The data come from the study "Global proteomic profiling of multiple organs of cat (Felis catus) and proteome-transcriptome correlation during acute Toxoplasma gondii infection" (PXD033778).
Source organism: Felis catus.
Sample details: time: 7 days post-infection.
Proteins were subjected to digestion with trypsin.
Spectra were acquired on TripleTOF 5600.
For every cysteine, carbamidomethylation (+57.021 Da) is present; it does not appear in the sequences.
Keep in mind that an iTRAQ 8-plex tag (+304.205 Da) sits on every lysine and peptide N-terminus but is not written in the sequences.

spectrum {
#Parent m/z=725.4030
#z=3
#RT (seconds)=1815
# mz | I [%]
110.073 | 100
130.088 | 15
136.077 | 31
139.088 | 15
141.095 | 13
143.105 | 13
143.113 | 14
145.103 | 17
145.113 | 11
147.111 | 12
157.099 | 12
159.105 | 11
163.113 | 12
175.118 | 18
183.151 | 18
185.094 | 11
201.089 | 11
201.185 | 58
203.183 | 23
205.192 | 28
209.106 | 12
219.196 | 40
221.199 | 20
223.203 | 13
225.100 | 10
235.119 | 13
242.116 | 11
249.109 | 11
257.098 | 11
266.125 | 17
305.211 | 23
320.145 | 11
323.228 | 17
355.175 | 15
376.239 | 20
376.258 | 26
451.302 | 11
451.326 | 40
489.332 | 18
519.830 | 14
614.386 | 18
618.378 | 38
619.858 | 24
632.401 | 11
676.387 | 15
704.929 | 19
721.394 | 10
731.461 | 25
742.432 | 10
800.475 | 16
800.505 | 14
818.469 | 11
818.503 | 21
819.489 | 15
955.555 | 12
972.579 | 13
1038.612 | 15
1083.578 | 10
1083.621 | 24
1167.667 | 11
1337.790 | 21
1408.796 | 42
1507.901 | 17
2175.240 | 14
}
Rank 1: ALEISHQWYQYK
Estimated confidence: 0.99
Chemical formula: C88[13C]14H152N24[15N]2O26
Explained intensity: 31%
Bond coverage: 9 of 11
Taxon: Felis catus
Observed mass: 2173.187 Da
Residues the ladder does not order: A1-L2, W8-Y9
Peak identities:
immonium H: 110.073
immonium Y: 136.077
cleaved tag: 305.211
y1: 451.326
b2: 489.332
y2: 614.386
b3: 618.378
b4: 731.461
y3: 742.432
b5-H2O: 800.475
b5: 818.503
b6: 955.555
b7: 1083.621